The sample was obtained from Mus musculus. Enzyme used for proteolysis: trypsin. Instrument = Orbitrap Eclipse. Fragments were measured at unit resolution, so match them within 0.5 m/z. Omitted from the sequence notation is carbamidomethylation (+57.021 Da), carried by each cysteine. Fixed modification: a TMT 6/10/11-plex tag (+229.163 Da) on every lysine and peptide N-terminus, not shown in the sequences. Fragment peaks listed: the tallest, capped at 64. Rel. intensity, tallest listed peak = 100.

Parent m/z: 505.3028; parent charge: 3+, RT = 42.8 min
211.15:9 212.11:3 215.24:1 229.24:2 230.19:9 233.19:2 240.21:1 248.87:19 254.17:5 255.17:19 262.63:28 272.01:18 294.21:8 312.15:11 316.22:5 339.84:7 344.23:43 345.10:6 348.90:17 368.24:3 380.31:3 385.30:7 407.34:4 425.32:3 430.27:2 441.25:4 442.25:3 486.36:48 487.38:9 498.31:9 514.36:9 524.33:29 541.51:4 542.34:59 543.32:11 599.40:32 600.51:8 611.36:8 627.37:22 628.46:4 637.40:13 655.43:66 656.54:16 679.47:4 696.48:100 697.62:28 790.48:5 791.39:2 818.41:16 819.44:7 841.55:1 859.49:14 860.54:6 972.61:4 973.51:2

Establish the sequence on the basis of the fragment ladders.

The uncharged mass of the precursor at m/z 505.3028 (3+) is 1512.887 Da.

y ladder, read from the C-terminal end, beginning with water plus a proton (19.018):
y 385.30: +366.28 = residues not identified by this step
y 486.36: +101.06 = T
y 599.40: +113.04 = L/I
y 696.48: +97.08 = P
y 859.49: +163.01 = Y
y 972.61: +113.12 = L/I
From the last y ion to the intact peptide (MH+): 541.28 = perhaps R + R, after taking off the terminal +229.16

b ladder from the N-terminus, baseline proton = 1.007:
b1 344.23: +343.22 = N with the terminal +229.16
b2 441.25: +97.02 = P
b3 542.34: +101.09 = T
b4 655.43: +113.09 = L/I
b5 818.41: +162.98 = Y

Result: NPTLYPLT(366.28 Da), incomplete where a mass is shown. L is written for L/I.

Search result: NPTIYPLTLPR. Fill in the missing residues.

Gap 366.28 -> LPR (366.238)
Total: 1512.887 Da calculated, 1512.887 Da from the precursor.

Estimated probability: 0.99
Annotated peaks:
254.17,y2-H2O
255.17,y2-NH3
316.22,a1
339.84,y6-H2O^2+
344.23,b1
348.90,y6^2+
368.24,y3-NH3
385.30,y3
441.25,b2
486.36,y4
487.38,y4 M+1
514.36,a3
524.33,b3-H2O
542.34,b3
543.32,b3 M+1
599.40,y5
600.51,y5 M+1
627.37,a4
637.40,b4-H2O
655.43,b4
656.54,b4 M+1
679.47,y6-NH3
696.48,y6
697.62,y6 M+1
818.41,b5
819.44,b5 M+1
859.49,y7
860.54,y7 M+1
972.61,y8
973.51,y8 M+1